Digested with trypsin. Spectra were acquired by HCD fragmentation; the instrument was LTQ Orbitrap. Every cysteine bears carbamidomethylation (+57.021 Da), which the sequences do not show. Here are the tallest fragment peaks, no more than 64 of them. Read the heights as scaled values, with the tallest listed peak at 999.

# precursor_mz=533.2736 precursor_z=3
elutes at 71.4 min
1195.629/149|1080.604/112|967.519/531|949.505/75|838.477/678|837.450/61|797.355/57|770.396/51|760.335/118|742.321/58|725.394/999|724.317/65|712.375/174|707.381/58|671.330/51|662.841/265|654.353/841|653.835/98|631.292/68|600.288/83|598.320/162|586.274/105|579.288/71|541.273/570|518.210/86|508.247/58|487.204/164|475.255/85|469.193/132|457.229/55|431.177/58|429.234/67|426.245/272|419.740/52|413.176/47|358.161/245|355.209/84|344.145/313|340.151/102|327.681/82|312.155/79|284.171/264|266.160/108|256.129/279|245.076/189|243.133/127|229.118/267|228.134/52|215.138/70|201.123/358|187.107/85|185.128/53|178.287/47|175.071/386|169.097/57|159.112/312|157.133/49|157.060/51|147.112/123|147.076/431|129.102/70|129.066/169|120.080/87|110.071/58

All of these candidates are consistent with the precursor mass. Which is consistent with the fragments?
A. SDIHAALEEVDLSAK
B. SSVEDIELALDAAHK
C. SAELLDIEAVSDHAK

SSVEDIELALDAAHK, listed as B. Compare the matched b and y ions: 1 for A, 20 for B and 2 for C.

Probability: 99%
Peaks accounted for: 725.394 [y7] | 654.353 [y6] | 838.477 [y8] | 541.273 [y5] | 967.519 [y9] | 147.076 [a2] | 175.071 [b2] | 201.123 [internal VE-CO] | 344.145 [internal VED] | 159.112 [internal SV-CO] | 256.129 [b3-H2O] | 426.245 [y4] | 229.118 [internal VE] | 662.841 [y12++] | 284.171 [y2] | 358.161 [internal EDI] | 245.076 [internal ED] | 712.375 [y13++] | 487.204 [internal EDIE] | 598.320 [y11++] | 1195.629 [y11] | 243.133 [internal IE] | 147.112 [y1] | 760.335 [b7] | 1080.604 [y10] | 266.160 [y2-H2O] | 340.151 [internal EDI-H2O] | 653.835 [y12-H2O++] | 518.210 [b5] | 475.255 [y9-H2O++] | 187.107 [internal SV] | 355.209 [y3] | 327.681 [y6++] | 949.505 [y9-H2O] | 215.138 [internal IE-CO] | 129.102 [y1-H2O] | 631.292 [b6] | 110.071 [imm. H] | 431.177 [internal SVED] | 707.381 [y7-H2O] | 742.321 [b7-H2O] | 169.097 [internal SV-H2O] | 457.229 [internal VEDI] | 185.128 [internal LA] | 419.740 [y8++] | 157.060 [b2-H2O] | 157.133 [internal LA-CO]